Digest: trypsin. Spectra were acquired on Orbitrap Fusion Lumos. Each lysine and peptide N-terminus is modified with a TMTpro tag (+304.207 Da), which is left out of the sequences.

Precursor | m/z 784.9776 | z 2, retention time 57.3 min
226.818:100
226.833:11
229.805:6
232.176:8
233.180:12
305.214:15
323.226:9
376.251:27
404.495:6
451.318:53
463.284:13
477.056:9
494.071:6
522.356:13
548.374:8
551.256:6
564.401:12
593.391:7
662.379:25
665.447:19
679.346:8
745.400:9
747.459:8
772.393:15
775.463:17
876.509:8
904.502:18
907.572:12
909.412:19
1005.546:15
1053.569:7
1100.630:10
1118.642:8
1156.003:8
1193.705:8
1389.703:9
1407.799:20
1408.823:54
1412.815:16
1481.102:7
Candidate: ASAQLETIK, near certain, 99%
Formula: C57[13C]14H123N13[15N]4O21 | Calculated mass: 1567.9431 Da | Precursor mass error: -1.5 ppm | Share of listed intensity explained: 41% | Bonds covered: 7 of 8 | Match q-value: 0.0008
Ions assigned:
* 305.214 = intact tag
* 376.251 = b1
* 451.318 = y1
* 463.284 = b2
* 564.401 = y2
* 662.379 = b4
* 665.447 = y3
* 775.463 = b5
* 876.509 = a6
* 904.502 = b6
* 907.572 = y5
* 1005.546 = b7
* 1100.630 = b8-H2O
* 1118.642 = b8
* 1193.705 = y8